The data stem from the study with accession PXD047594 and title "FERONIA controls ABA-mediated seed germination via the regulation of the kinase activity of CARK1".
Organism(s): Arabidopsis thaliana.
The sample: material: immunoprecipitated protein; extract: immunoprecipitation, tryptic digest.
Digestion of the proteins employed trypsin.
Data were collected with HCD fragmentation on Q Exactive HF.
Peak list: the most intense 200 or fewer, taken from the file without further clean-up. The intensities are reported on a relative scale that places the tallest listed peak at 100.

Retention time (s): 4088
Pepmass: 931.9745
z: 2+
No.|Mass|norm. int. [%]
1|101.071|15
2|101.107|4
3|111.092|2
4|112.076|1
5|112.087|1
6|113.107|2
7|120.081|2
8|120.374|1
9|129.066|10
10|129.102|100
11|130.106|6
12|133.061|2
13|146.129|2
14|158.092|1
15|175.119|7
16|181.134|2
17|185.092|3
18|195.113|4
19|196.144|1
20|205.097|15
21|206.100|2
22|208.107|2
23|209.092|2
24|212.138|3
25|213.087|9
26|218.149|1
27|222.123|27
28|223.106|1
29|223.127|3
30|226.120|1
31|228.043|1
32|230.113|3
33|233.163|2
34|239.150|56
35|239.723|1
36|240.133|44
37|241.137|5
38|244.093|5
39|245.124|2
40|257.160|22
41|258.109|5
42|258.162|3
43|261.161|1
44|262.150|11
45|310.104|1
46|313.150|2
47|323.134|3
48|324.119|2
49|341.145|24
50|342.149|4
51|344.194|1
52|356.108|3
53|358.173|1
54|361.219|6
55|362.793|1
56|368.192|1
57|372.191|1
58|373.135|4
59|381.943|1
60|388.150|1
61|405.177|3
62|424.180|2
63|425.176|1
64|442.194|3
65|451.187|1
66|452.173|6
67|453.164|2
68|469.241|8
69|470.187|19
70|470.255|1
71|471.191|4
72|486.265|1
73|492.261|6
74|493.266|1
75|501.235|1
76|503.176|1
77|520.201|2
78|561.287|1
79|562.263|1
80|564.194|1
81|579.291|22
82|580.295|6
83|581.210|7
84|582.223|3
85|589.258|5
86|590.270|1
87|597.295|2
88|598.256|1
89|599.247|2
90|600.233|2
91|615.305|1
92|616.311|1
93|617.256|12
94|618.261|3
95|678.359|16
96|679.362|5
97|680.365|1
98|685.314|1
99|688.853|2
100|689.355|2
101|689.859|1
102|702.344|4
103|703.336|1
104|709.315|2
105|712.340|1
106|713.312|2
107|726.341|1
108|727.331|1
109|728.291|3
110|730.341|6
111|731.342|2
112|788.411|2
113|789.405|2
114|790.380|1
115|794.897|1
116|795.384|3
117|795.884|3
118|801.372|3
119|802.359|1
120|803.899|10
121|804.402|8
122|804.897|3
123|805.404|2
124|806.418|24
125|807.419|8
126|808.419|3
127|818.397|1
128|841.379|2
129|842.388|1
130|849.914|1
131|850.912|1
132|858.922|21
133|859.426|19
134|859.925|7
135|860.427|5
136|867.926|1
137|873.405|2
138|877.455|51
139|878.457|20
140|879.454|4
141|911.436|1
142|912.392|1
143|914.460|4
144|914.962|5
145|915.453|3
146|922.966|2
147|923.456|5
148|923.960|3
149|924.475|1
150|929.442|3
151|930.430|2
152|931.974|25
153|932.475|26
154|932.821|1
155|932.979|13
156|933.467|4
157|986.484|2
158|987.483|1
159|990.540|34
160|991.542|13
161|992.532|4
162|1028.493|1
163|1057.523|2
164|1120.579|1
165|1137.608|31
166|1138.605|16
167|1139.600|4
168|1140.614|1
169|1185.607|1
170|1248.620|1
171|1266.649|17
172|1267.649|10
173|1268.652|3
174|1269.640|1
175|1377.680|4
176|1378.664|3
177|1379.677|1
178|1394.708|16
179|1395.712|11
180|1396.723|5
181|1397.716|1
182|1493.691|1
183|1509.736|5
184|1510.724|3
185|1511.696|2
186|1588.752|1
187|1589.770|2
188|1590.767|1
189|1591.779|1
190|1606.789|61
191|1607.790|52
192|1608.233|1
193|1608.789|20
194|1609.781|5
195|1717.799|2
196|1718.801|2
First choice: KQPDQEFLAQVSMVSR
Probability: 0.99
Chemical formula: C80H131N23O26S | Theoretical neutral mass: 1861.9356 Da | Precursor error: -0.6 ppm | Matched intensity: 74% | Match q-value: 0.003
Interpreted peaks: y14 1606.79, b2-H2O 239.15, y14 iso1 1607.79, y8 877.46, b2-NH3 240.13, y9 990.54, y10 1137.61, precursor²⁺ iso1 932.48, precursor²⁺ 931.97, y7 806.42, int(QPD) 341.15, b2 257.16, y5 579.29, y15-H2O²⁺ 858.92, y8 iso1 878.46, y14 iso2 1608.79, int(PDQE) 470.19, y15-H2O²⁺ iso1 859.43, y11 1266.65, y6 678.36, y10 iso1 1138.61, y12 1394.71, immonium Q 101.07, precursor²⁺ iso2 932.98, y9 iso1 991.54, int(PDQEF) 617.26, y2 262.15, y12 iso1 1395.71, y14²⁺ 803.90, y11 iso1 1267.65, int(PD) 213.09, y7 iso1 807.42, b4 469.24, y14²⁺ iso1 804.40, y1 175.12, y15-H2O²⁺ iso2 859.93, y4 492.26, y5 iso1 580.30, y3 361.22, int(PDQEFL) 730.34, int(QE) 258.11, b2-NH3 iso1 241.14, y6 iso1 679.36, int(DQ) 244.09, precursor-NH3²⁺ 923.46, y12 iso2 1396.72, y13 1509.74, y14 iso3 1609.78, y15-H2O²⁺ iso3 860.43, int(PDQE) iso1 471.19, y10 iso2 1139.60, int(DQE) 373.14, y12-NH3 1377.68, a1 101.11, int(QPD) iso1 342.15, y8 iso2 879.45, int(QE-CO) 230.11, y14²⁺ iso2 804.90, b2 iso1 258.16, int(QEF) 405.18, precursor-NH3²⁺ iso1 923.96, y11 iso2 1268.65, int(PDQEF) iso1 618.26, y14-NH3²⁺ iso1 795.88, y14-NH3²⁺ 795.38, y7 iso2 808.42, int(PD-CO) 185.09, y12-H2O²⁺ iso1 689.36, b6-NH3 709.32, y14²⁺ iso3 805.40, y12-H2O²⁺ 688.85, y14-NH3 1589.77, y7-H2O 788.41, y2-NH3 245.12, immonium F 120.08, b9 1057.52, b5 597.30, int(PDQEFL) iso1 731.34, int(DQEF) 520.20, b7 873.41, precursor-H2O²⁺ 922.97, int(FL-CO) 233.16, b8 986.48, y3-NH3 344.19, b6 726.34, y14-NH3 iso1 1590.77, y5-NH3 562.26, y14-H2O²⁺ 794.90, y1-NH3 158.09, y6 iso2 680.37, y10-NH3 1120.58, y4 iso1 493.27, y14-NH3 iso2 1591.78, y12 iso3 1397.72, y15²⁺ 867.93, int(QP) 226.12, b8 iso1 987.48, immonium R-NH3 112.09, y12-H2O²⁺ iso2 689.86, int(FL) 261.16